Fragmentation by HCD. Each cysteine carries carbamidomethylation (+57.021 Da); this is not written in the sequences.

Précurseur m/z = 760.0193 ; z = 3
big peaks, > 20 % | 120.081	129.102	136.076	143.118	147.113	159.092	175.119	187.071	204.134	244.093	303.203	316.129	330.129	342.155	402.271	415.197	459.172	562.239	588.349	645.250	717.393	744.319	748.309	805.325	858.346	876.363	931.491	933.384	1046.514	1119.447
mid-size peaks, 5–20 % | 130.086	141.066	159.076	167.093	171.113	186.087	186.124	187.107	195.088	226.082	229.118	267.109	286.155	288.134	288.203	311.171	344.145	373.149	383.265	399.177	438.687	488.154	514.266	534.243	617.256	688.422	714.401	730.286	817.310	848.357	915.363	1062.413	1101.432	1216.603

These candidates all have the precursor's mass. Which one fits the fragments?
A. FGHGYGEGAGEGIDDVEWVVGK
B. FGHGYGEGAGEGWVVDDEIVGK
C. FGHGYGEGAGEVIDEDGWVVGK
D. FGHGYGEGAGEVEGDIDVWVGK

A, which is FGHGYGEGAGEGIDDVEWVVGK.

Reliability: 99%
Matched peaks:
120.081	imm. F
129.102	y1-H2O
130.086	y1-NH3
136.076	imm. Y
143.118	int(GI-CO)
147.113	y1
159.076	int(GE-CO)
159.092	imm. W
167.093	int(GH-CO)
171.113	int(GI)
186.087	int(GAG)
186.124	y2-H2O
187.071	int(GE)
187.107	y2-NH3
195.088	int(GH)
204.134	y2
226.082	int(GEG-H2O)
229.118	int(ID)
244.093	int(GEG)
286.155	int(WV)
288.134	int(EW-CO)
303.203	y3
316.129	int(EW)
330.129	int(DDV)
342.155	b3
344.145	int(IDD)
399.177	b4
402.271	y4
415.197	int(VEW)
438.687	b9++
459.172	int(DDVE)
514.266	int(VEWV)
534.243	a5
562.239	b5
588.349	y5
717.393	y6
748.309	b7
805.325	b8
858.346	b9-H2O
876.363	b9
931.491	y8
933.384	b10
1046.514	y9
1101.432	b12-H2O
1119.447	b12